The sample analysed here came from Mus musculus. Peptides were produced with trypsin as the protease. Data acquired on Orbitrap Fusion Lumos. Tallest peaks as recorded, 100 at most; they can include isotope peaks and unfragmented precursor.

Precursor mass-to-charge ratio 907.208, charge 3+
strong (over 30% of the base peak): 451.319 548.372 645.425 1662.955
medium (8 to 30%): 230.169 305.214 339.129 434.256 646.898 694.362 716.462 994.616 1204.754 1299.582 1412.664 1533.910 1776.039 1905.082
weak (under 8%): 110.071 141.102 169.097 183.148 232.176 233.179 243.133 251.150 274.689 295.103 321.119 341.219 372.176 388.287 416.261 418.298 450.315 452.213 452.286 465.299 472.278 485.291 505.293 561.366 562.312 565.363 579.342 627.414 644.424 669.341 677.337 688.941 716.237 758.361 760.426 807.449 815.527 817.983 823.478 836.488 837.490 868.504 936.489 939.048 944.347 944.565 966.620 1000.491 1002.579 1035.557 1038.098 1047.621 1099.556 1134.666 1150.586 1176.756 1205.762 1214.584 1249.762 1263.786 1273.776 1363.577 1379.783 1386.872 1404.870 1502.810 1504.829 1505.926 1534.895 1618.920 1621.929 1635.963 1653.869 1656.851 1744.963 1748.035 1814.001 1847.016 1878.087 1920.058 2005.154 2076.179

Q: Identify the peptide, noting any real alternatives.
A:
* [+304.2071]-EAGK[+304.2071]PLSIEEIEVAPPK[+304.2071] (confidence 99%)

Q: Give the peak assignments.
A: 141.10 is int(AP-CO), 169.10 is int(AP), 243.13 is int(IE), 274.69 is y(2)^2, 305.21 is intact tag, 372.18 is int(IEE), 434.26 is b(1), 451.32 is y(1), 505.29 is b(2), 548.37 is y(2), 561.37 is int(AGK[+304.2071]), 562.31 is b(3), 627.41 is y(3)-H2O, 645.43 is y(3), 669.34 is int(PLSIEE), 716.46 is y(4), 815.53 is y(5), 944.57 is y(6), 966.62 is a(4), 994.62 is b(4), 1002.58 is b(13)^2, 1038.10 is b(14)^2, 1134.67 is y(16)-H2O^2, 1176.76 is a(6), 1204.75 is b(6), 1205.76 is b(6) isotope, 1273.78 is b(7)-H2O, 1404.87 is b(8), 1505.93 is a(9), 1533.91 is b(9), 1662.96 is b(10), 1748.04 is a(11), 1776.04 is b(11), 1905.08 is b(12)

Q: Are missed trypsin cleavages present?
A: No, none.

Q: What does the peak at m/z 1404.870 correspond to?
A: The signal at m/z 1404.870 corresponds to b(8), namely the first 8 residues (EAGKPLSI), charge 1+.